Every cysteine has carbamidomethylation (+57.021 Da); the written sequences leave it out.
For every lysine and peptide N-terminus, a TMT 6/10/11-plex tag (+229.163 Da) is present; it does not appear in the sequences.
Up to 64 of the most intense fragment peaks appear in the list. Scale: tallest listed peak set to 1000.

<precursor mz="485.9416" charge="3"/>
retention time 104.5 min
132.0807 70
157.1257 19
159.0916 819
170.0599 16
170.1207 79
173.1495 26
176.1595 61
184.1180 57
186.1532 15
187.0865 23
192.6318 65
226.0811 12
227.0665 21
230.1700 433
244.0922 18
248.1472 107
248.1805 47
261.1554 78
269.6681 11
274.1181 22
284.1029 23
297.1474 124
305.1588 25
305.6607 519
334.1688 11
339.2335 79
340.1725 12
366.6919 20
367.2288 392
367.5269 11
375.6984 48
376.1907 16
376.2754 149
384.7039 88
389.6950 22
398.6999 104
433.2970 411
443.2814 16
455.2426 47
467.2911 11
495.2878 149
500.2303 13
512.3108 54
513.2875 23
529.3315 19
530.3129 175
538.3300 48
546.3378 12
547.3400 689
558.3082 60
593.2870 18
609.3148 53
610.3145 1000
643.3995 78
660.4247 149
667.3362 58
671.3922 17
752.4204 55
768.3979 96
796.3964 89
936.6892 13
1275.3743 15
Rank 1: HQDWLNGK
Confidence: confident
Monoisotopic mass: 1454.8036 Da
Explained intensity: 82%
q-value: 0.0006
Observed mass: 1454.803 Da
Cleavage: one end was not made by the enzyme
Peak annotations:
| m/z | ion |
|---|---|
| 159.0916 | imm W |
| 184.1180 | b(1)(2+) |
| 230.1700 | tag ion |
| 244.0922 | internal QD |
| 248.1472 | b(2)(2+) |
| 297.1474 | b(3)-NH3(2+) |
| 305.6607 | b(3)(2+) |
| 339.2335 | a(1) |
| 367.2288 | b(1) |
| 376.2754 | y(1) |
| 389.6950 | b(4)-H2O(2+) |
| 398.6999 | b(4)(2+) |
| 433.2970 | y(2) |
| 455.2426 | b(5)(2+) |
| 467.2911 | a(2) |
| 495.2878 | b(2) |
| 529.3315 | y(3)-H2O |
| 530.3129 | y(3)-NH3 |
| 547.3400 | y(3) |
| 593.2870 | b(3)-NH3 |
| 610.3145 | b(3) |
| 643.3995 | y(4)-NH3 |
| 660.4247 | y(4) |
| 768.3979 | a(4) |
| 796.3964 | b(4) |

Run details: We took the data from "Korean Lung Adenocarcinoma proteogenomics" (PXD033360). The sample was prepared from Homo sapiens. Proteogenomic study of lung adenocarcinoma in never-smokers lacking EGFR and ALK alterations, integrating genome, transcriptome and TMT-based proteome and phosphoproteome of tumors and adjacent normal tissue. Tumors were classified into proliferation, immune, angiogenesis and metabolism subgroups with distinct outcomes. Each run is one high-pH fraction of a TMT 10-plex set mixing several patients' samples. Proteolytic enzyme: trypsin. Spectra were recorded on Q Exactive using HCD fragmentation.